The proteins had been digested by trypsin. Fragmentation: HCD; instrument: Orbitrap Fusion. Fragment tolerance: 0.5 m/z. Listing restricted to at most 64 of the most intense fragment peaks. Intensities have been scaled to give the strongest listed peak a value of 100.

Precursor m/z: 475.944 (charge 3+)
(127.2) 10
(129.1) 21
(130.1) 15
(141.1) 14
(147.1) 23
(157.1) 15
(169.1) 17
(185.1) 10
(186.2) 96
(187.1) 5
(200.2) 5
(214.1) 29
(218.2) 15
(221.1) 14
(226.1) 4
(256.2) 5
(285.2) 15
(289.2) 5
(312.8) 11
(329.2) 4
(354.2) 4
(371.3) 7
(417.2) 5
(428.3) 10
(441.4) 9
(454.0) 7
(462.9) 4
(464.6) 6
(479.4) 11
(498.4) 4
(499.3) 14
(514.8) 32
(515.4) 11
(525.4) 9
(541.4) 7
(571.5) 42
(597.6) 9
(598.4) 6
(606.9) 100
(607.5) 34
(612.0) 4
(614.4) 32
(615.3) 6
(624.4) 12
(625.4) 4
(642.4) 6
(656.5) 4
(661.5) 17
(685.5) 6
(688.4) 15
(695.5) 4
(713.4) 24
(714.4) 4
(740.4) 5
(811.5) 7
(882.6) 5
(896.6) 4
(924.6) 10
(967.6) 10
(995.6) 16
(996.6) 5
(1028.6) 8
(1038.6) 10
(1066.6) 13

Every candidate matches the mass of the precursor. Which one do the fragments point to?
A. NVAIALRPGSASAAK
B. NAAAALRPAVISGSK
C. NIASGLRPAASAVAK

A, that is, NVAIALRPGSASAAK. Matched b and y ions stand at 13 for A, 5 for B and 5 for C.

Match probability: 0.99
Ion assignments: y1 +K (147.1) | y2 +A (218.2) | y3 +A (289.2) | y8 (688.4) | y10++ +LR (479.4) | y11 +A (1028.6) | y11++ (514.8) | y12++ +I (571.5) | y13++ +A (606.9) | y14++ +V (656.5) | b2 +NV (214.1) | b3 +A (285.2) | y1-H2O (129.1) | y2-H2O (200.2) | a2 (186.2)